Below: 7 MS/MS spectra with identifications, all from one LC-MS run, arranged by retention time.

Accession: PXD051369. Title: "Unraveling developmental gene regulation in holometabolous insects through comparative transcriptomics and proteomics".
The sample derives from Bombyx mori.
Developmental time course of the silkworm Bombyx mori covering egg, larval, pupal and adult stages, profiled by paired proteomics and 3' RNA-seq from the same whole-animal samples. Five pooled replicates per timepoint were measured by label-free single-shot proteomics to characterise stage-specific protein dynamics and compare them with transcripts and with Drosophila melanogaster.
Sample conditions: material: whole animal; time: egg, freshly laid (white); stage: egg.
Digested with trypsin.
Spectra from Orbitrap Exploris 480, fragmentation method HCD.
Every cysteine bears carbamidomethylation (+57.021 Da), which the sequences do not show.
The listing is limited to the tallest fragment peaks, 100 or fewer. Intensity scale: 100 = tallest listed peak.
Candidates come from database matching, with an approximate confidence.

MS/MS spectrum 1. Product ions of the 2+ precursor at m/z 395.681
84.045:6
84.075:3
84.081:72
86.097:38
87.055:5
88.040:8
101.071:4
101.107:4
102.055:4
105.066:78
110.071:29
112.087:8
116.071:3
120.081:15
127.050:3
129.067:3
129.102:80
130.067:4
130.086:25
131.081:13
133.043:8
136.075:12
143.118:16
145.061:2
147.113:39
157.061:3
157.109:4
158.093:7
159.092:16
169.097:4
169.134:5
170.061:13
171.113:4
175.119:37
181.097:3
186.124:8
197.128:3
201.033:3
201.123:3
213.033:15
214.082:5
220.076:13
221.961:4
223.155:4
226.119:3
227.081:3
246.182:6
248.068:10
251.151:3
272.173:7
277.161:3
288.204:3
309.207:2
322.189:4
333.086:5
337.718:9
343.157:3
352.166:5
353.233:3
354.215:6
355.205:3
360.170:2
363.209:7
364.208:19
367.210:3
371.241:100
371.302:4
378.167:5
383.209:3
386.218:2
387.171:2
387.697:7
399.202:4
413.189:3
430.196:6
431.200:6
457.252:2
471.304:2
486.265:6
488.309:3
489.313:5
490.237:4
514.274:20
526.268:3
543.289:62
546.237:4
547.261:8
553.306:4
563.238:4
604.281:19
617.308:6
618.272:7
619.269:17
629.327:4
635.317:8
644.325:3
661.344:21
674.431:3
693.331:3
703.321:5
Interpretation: SCGDPVR
Confidence: very high
Alternative assignments: none close
Monoisotopic mass: 789.3439 Da | Backbone bonds with an ion: 5 of 6 | Source protein: T-complex protein 1 subunit alpha (101742382, A0A8R2AFN9) | Protein positions: 15-21 | Organism: Bombyx mori | Measured neutral mass: 789.347 Da
Assigned peaks:
- y1 +R, 175.119
- y3 +PV, 371.241
- y4 +D, 486.265
- y5 +G, 543.289
- y6 +C, 703.321
- y6^2, 352.166
- b2 +SC, 248.068
- y1-H2O, 157.109
- y1-NH3, 158.093
- y3-H2O, 353.233
- y3-NH3, 354.215
- y5-NH3, 526.268
- y6-H2O^2, 343.157
- a2, 220.076
- prec-NH3^2, 387.171
- internal CGD, 333.086
- Imm-D, 88.040
- Imm-R-NH3, 112.087
- Imm-C(cam), 133.043

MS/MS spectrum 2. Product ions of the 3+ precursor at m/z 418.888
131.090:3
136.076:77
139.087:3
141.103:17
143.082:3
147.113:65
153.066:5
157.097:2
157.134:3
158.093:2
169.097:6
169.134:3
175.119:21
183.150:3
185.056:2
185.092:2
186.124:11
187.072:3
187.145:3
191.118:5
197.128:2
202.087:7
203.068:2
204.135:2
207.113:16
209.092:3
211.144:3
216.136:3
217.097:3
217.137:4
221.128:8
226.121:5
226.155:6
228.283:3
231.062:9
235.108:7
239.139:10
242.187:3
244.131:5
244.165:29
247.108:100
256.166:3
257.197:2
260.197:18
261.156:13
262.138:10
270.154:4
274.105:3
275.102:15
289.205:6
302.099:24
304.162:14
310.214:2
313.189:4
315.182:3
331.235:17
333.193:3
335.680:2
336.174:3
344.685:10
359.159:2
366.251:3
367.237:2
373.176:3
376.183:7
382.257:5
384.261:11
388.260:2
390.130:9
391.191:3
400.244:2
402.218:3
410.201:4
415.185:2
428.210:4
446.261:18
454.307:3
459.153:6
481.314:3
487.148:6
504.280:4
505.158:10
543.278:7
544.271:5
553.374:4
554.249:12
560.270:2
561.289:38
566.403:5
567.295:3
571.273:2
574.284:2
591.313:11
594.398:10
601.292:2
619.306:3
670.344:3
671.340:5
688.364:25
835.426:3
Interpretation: GKFSFPSKDNK
Confidence: very high
Alternative assignments: none close
Monoisotopic mass: 1253.6404 Da | Backbone bonds with an ion: 9 of 10 | Measured neutral mass: 1253.642 Da
Assigned peaks:
- y1 +K, 147.113
- y2 +N, 261.156
- y3 +D, 376.183
- y4 +K, 504.280
- y5 +S, 591.313
- y6 +P, 688.364
- y6^2, 344.685
- y7 +F, 835.426
- b2 +GK, 186.124
- b3 +F, 333.193
- b5 +SF, 567.295
- y2-NH3, 244.131
- y3-NH3, 359.159
- y5-NH3, 574.284
- y6-NH3, 671.340
- y6-H2O^2, 335.680
- y6-NH3^2, 336.174
- b2-NH3, 169.097
- b3-H2O, 315.182
- b3-H2O^2, 158.093
- b4-H2O, 402.218
- internal PSK, 313.189

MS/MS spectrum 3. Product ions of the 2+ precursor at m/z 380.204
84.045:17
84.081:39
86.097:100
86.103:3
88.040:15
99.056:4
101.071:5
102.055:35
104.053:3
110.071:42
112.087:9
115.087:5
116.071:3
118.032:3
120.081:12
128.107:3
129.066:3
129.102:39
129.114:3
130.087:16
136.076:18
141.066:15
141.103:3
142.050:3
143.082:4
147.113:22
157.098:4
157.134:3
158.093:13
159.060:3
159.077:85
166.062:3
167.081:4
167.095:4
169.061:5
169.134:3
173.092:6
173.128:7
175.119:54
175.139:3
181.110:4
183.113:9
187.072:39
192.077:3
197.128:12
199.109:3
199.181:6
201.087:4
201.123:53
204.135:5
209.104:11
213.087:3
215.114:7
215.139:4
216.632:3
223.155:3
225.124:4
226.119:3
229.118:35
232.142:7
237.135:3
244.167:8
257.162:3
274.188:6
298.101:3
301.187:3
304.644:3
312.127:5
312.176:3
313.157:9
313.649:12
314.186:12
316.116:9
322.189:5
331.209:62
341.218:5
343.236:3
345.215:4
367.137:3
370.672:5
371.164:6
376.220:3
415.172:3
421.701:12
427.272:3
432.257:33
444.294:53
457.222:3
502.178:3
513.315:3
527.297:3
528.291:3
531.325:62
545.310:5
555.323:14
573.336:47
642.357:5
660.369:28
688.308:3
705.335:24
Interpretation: DAELGVR
Confidence: very high
Alternative assignments: none close
Monoisotopic mass: 758.3923 Da | Backbone bonds with an ion: 5 of 6 | Source protein: TATA-binding protein interacting (TIP20) domain-containing protein (A0A8R2GDZ6) | Protein positions: 1039-1045 | Organism: Bombyx mori | Measured neutral mass: 758.393 Da
Assigned peaks:
- y1 +R, 175.119
- y2 +V, 274.188
- y3 +G, 331.209
- y4 +L, 444.294
- y5 +E, 573.336
- b2 +DA, 187.072
- b3 +E, 316.116
- y1-NH3, 158.093
- y2-NH3, 257.162
- y3-NH3, 314.186
- y4-NH3, 427.272
- y5-H2O, 555.323
- b2-H2O, 169.061
- b3-H2O, 298.101
- a1, 88.040
- a2, 159.077
- Imm-E-H2O, 84.045
- Imm-L/I, 86.097
- Imm-E, 102.055
- Imm-R-NH3, 112.087
- Imm-R, 129.114

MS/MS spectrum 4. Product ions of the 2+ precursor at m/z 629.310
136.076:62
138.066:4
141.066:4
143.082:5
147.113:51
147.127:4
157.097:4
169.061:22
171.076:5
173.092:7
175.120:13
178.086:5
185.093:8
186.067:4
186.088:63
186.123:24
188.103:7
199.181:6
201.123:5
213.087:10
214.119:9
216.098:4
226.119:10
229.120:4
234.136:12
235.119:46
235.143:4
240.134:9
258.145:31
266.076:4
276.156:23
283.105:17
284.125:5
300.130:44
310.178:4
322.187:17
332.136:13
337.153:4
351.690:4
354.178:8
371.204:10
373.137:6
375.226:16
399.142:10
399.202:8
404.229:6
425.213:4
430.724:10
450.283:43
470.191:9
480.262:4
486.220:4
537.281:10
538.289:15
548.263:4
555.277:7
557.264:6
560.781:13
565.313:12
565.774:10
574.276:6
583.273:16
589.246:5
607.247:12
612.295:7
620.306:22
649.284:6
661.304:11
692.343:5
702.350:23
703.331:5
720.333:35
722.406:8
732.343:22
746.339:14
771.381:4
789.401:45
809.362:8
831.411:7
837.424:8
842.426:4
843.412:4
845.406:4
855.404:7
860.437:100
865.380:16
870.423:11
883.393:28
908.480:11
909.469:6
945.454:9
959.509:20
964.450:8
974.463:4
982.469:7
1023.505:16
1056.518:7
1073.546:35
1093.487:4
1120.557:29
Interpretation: HPDADALYVEK
Confidence: very high
Alternative assignments: none close
Monoisotopic mass: 1256.6037 Da | Backbone bonds with an ion: 10 of 10 | Measured neutral mass: 1256.605 Da
Assigned peaks:
- y1 +K, 147.113
- y2 +E, 276.156
- y3 +V, 375.226
- y4 +Y, 538.289
- y6 +AL, 722.406
- y7 +D, 837.424
- y8 +A, 908.480
- y9 +D, 1023.505
- y10 +P, 1120.557
- y10^2, 560.781
- b2 +HP, 235.119
- b6, 607.247
- b7 +L, 720.333
- b8 +Y, 883.393
- b9 +V, 982.469
- y2-H2O, 258.145
- b3-H2O, 332.136
- b6-H2O, 589.246
- b8-H2O, 865.380
- b9-H2O, 964.450
- b10-H2O, 1093.487
- a7, 692.343
- a8, 855.404
- prec-H2O^2, 620.306
- internal PDA, 284.125
- internal DADA, 373.137
- internal PDADA, 470.191
- internal PDADAL, 583.273
- Imm-Y, 136.076

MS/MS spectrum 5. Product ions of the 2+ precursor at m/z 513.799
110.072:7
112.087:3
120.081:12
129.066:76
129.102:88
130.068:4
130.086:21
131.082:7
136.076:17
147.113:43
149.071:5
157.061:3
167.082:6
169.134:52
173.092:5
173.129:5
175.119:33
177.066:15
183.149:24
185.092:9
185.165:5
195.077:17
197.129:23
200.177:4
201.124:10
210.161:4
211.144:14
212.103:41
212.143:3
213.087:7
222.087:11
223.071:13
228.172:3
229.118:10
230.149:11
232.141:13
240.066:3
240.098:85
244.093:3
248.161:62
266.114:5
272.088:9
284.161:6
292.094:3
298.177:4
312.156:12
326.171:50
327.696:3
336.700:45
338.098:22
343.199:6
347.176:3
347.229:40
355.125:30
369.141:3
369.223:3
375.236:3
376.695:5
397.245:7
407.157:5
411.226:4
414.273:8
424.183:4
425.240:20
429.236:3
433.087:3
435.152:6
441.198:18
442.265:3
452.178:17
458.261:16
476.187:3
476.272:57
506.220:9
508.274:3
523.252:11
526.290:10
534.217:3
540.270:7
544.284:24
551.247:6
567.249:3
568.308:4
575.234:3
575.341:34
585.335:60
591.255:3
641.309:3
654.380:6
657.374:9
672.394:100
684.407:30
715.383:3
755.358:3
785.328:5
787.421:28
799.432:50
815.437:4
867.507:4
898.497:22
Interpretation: KVDVPVVDR
Confidence: very high
Alternative assignments: none close
Monoisotopic mass: 1025.5869 Da | Backbone bonds with an ion: 5 of 8 | Source protein: Phenoloxidase-activating factor 2 (SPH1, Q8I9N4) | Protein positions: 312-320 | Organism: Bombyx mori | Measured neutral mass: 1025.583 Da
Assigned peaks:
- y1 +R, 175.119
- y5, 585.335
- y6 +V, 684.407
- y7 +D, 799.432
- y8 +V, 898.497
- b2 +KV, 228.172
- b3 +D, 343.199
- b4 +V, 442.265
- y5-NH3, 568.308
- b2-H2O, 210.161
- b2-NH3, 211.144
- b3-NH3, 326.171
- b4-NH3, 425.240
- a2, 200.177
- a4, 414.273
- Imm-R-NH3, 112.087

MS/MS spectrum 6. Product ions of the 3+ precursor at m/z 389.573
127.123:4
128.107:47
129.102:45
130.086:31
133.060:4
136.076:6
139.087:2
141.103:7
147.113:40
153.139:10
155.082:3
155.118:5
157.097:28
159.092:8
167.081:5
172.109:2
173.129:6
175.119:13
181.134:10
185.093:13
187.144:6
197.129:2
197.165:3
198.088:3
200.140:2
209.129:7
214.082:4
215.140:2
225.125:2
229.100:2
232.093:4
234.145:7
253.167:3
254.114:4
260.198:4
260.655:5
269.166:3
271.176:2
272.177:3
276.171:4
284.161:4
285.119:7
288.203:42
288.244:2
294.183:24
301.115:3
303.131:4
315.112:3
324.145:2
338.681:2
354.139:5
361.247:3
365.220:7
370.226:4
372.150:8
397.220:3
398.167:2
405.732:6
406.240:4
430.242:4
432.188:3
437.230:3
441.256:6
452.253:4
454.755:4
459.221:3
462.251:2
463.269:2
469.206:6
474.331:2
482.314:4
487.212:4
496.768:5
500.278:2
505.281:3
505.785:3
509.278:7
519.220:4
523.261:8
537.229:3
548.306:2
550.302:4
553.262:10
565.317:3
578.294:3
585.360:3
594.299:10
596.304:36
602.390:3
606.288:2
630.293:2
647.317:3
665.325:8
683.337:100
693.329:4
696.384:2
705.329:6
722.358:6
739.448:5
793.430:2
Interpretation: KLWHQLTLK
Confidence: high
Alternative assignments: none close
Monoisotopic mass: 1165.6972 Da | Backbone bonds with an ion: 7 of 8 | Source protein: 26S proteasome non-ATPase regulatory subunit 13 (693113, Q2F5J1) | Protein positions: 39-47 | Organism: Bombyx mori | Measured neutral mass: 1165.697 Da
Assigned peaks:
- y1 +K, 147.113
- y2 +L, 260.198
- y3 +T, 361.247
- y4 +L, 474.331
- y5 +Q, 602.390
- y6 +H, 739.448
- y6^2, 370.226
- y7^2 +W, 463.269
- b4, 565.317
- y1-H2O, 129.102
- y1-NH3, 130.086
- y5-NH3, 585.360
- y7-NH3^2, 454.755
- b4-NH3, 548.306
- b5-NH3^2, 338.681
- Imm-W, 159.092

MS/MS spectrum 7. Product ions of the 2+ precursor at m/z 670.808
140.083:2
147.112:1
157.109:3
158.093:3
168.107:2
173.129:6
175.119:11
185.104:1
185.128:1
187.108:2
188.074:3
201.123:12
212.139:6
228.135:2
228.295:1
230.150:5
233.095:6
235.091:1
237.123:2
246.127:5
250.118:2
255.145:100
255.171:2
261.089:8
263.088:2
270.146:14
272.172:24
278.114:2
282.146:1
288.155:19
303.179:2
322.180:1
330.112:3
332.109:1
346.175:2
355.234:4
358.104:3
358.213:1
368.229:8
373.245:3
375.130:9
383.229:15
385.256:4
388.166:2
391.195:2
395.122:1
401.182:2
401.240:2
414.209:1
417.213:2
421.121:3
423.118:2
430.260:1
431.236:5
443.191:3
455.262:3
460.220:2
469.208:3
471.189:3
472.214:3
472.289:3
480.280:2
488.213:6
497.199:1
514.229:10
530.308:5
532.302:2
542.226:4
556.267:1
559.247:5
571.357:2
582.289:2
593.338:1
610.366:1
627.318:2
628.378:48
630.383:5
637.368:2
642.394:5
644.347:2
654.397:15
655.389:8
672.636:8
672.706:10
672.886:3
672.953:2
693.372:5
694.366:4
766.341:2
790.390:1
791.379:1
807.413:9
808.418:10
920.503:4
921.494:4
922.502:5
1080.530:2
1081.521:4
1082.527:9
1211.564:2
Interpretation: MECLNYVQQR
Confidence: high
Alternative assignments: none close
Monoisotopic mass: 1339.6013 Da | Backbone bonds with an ion: 8 of 9 | Source protein: Transferrin (692564, O97158) | Protein positions: 58-67 | Organism: Bombyx mori | Measured neutral mass: 1339.601 Da
Assigned peaks:
- y1 +R, 175.119
- y2 +Q, 303.179
- y3 +Q, 431.236
- y4 +V, 530.308
- y5 +Y, 693.372
- y6 +N, 807.413
- y7 +L, 920.503
- y8 +C, 1080.530
- b2 +ME, 261.089
- b3 +C, 421.121
- y1-H2O, 157.109
- y1-NH3, 158.093
- y3-NH3, 414.209
- y6-NH3, 790.390
- a2, 233.095